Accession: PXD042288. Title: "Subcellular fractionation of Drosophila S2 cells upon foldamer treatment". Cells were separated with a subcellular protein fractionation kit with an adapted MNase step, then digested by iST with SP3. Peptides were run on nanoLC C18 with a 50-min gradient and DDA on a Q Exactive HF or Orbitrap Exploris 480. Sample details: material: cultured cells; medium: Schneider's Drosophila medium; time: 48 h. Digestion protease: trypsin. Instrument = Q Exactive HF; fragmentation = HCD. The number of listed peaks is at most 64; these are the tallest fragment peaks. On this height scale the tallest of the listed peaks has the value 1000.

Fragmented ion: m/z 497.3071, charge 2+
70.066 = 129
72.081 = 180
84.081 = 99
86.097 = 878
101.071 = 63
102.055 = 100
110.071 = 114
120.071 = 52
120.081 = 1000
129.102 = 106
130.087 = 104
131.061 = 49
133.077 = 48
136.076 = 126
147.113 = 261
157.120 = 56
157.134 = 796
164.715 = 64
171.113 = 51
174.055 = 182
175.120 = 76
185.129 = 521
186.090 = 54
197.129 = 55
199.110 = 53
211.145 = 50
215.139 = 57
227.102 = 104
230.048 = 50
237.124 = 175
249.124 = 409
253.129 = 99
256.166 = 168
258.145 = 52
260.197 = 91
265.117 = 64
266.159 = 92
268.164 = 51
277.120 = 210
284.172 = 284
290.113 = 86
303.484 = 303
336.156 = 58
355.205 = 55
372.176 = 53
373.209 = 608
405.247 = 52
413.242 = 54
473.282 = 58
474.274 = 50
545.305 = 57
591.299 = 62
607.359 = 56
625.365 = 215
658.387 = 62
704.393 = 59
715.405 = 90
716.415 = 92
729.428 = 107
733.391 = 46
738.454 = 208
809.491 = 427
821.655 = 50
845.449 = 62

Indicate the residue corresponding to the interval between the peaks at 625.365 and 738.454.
The two peaks differ by 113.089; this matches leucine or isoleucine (L/I), residue mass 113.084.

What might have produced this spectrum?
ALALEVIHK
How sure: very strong, 99%

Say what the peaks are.
72.081 -> immonium V, 84.081 -> immonium K-17, 86.097 -> immonium L/I, 102.055 -> immonium E, 110.071 -> immonium H, 129.102 -> y1-18, 130.087 -> y1-17, 147.113 -> y1, 157.134 -> a2, 185.129 -> b2, 256.166 -> b3, 266.159 -> y2-18, 284.172 -> y2, 405.247 -> y7^2, 413.242 -> internal ALEV, 607.359 -> y5-18, 625.365 -> y5, 738.454 -> y6, 809.491 -> y7

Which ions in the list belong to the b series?
b2 and b3.

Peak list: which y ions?
y1, y2, y5, y6 and y7.